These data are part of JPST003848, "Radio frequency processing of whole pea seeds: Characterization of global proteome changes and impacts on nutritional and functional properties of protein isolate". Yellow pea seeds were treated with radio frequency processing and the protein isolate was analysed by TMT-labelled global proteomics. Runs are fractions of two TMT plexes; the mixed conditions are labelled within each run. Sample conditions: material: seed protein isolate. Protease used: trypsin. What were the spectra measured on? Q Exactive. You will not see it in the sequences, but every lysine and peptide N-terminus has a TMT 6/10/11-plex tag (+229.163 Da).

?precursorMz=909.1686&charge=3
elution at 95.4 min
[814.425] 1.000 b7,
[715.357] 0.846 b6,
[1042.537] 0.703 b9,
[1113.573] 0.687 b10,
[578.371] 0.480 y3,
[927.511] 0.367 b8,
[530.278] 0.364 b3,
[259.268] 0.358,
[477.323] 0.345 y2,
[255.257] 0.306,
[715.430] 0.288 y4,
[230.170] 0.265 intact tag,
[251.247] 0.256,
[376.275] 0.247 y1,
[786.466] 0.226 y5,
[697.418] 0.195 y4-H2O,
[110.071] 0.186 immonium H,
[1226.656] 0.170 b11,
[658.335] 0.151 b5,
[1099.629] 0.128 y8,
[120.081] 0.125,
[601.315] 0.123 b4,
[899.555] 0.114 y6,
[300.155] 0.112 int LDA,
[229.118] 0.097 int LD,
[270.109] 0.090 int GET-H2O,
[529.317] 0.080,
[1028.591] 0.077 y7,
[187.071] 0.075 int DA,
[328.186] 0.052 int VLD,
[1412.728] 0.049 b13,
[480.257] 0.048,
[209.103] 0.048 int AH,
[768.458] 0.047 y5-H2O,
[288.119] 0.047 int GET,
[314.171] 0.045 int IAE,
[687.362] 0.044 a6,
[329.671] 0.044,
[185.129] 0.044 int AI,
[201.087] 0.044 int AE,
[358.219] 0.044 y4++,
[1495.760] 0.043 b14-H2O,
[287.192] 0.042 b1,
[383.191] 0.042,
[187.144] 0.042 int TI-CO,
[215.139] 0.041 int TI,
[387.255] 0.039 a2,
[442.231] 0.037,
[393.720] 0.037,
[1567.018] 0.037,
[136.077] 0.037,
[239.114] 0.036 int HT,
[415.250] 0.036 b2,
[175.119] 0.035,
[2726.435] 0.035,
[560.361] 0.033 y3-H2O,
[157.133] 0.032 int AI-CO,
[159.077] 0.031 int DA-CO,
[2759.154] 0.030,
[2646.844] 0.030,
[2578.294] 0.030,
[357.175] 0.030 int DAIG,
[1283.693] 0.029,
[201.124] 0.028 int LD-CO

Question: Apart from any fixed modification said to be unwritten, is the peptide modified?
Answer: The answer is no.

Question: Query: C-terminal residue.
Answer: Lysine, i.e. K.

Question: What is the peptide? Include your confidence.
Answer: GQDAGGVLDAIGETIAEIAHTTK
Estimated confidence: confident

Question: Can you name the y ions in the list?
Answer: y1, y2, y3, y4, y5, y6, y7 and y8.